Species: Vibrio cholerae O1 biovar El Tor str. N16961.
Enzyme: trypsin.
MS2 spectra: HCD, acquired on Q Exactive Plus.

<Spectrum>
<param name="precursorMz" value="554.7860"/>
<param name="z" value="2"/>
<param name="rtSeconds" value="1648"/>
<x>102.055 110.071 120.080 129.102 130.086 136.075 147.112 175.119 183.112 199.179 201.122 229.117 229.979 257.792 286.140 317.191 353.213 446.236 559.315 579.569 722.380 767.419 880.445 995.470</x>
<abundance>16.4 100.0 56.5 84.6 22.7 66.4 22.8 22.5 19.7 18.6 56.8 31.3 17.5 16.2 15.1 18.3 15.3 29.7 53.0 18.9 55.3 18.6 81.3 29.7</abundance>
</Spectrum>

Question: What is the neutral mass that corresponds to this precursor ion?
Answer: 1107.557 Da, the result of (m/z minus 1.00728) times 2.

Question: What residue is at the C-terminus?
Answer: Arginine (R)

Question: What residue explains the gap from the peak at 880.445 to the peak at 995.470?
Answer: A difference of 115.025 is observed; it matches aspartate (D), residue mass 115.027.

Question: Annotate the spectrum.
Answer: 175.12: y1 +R | 317.19: y3 +AA | 446.24: y4 +E | 559.32: y5 +I | 722.38: y6 +Y | 880.45: y8 +GT | 995.47: y9 +D | 229.12: b2 +LD | 286.14: b3 +G | 201.12: a2 | 102.06: imm. E | 136.08: imm. Y

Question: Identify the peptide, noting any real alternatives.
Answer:
1. LDGTYIEAAR: 99%

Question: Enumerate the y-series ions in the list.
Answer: y1, y3, y4, y5, y6, y8 and y9.